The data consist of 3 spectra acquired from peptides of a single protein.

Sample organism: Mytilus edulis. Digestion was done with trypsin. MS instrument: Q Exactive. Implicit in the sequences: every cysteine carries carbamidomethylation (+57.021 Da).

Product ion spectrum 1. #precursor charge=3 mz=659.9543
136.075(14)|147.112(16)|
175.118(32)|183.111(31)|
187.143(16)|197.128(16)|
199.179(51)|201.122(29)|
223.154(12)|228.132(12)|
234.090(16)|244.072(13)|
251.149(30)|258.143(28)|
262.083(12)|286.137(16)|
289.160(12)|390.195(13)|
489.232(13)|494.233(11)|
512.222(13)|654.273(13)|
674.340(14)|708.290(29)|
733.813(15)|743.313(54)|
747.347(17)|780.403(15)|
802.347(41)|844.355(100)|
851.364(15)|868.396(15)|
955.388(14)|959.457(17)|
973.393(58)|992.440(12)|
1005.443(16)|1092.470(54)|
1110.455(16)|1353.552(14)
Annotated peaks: [(136.075, "imm Y"), (175.118, "y1"), (223.154, "internal IH-CO"), (234.090, "a2"), (244.072, "b2-H2O"), (251.149, "internal IH"), (262.083, "b2"), (494.233, "b8-H2O++"), (512.222, "b4"), (654.273, "precursor-NH3+++"), (733.813, "y12++"), (743.313, "y6"), (802.347, "y13++"), (844.355, "y7"), (851.364, "b7-NH3"), (868.396, "b7"), (955.388, "y8-H2O"), (973.393, "y8"), (1005.443, "b8"), (1092.470, "y9-H2O"), (1110.455, "y9"), (1353.552, "y11")]
Sequence: CTIHLQDHETSCSAYR, probability 0.99

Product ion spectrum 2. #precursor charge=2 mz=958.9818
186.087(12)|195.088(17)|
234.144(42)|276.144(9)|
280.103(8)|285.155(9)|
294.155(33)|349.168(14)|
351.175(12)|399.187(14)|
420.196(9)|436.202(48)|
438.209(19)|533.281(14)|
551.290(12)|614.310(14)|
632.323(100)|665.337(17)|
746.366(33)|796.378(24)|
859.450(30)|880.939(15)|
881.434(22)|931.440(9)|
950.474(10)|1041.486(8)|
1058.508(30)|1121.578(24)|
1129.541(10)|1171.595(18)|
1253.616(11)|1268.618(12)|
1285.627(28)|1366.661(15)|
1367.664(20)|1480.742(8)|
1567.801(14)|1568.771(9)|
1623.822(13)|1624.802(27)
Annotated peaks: [(195.088, "internal GH"), (234.144, "y2"), (276.144, "b3-H2O"), (294.155, "b3"), (349.168, "y3"), (351.175, "b4"), (399.187, "internal PVSD"), (420.196, "b5-H2O"), (436.202, "y4"), (438.209, "b5"), (533.281, "b6-H2O"), (551.290, "b6"), (614.310, "y6-H2O"), (632.323, "y6"), (665.337, "b7"), (746.366, "y7"), (796.378, "b8"), (859.450, "y8"), (880.939, "y16++"), (881.434, "y16++ isotope"), (950.474, "precursor-NH3++"), (1041.486, "b10-NH3"), (1058.508, "b10"), (1121.578, "y10"), (1171.595, "b11"), (1268.618, "b12-NH3"), (1285.627, "b12"), (1366.661, "y12"), (1367.664, "y12 isotope"), (1568.771, "b15"), (1623.822, "y15")]
Sequence: VGHGSLNMYVLNPVSDSK, probability 0.99

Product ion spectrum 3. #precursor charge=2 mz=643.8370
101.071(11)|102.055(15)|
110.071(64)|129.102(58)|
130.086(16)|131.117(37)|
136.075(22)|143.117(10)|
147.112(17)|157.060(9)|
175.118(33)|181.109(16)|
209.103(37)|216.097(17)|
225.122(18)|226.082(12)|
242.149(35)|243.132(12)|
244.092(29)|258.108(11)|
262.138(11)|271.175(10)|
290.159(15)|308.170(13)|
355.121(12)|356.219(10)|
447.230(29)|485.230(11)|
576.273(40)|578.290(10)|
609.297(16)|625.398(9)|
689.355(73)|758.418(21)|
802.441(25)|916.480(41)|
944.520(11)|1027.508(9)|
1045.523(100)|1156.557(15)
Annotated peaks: [(101.071, "imm Q"), (102.055, "imm E"), (175.118, "y1"), (216.097, "internal SQ"), (225.122, "b2-NH3"), (226.082, "internal EN-H2O"), (242.149, "b2"), (243.132, "internal IE"), (244.092, "internal EN"), (258.108, "internal QE"), (356.219, "internal IIE"), (447.230, "y4"), (485.230, "b4"), (576.273, "y5"), (578.290, "y10-H2O++"), (689.355, "y6"), (802.441, "y7"), (916.480, "y8"), (1027.508, "y9-H2O"), (1045.523, "y9"), (1156.557, "y10-NH3")]
Sequence: IQENIIESQGR, probability 0.99

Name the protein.
Microtubule-associated protein futsch,Electromotor neuron-associated protein 2 (MEDL_48354, A0A8S3TQ29).

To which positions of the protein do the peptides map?
VGHGSLNMYVLNPVSDSK (384-401), IQENIIESQGR (921-931), CTIHLQDHETSCSAYR (1395-1410).

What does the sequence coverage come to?
Covered: 45 of 1413 residues = 3%.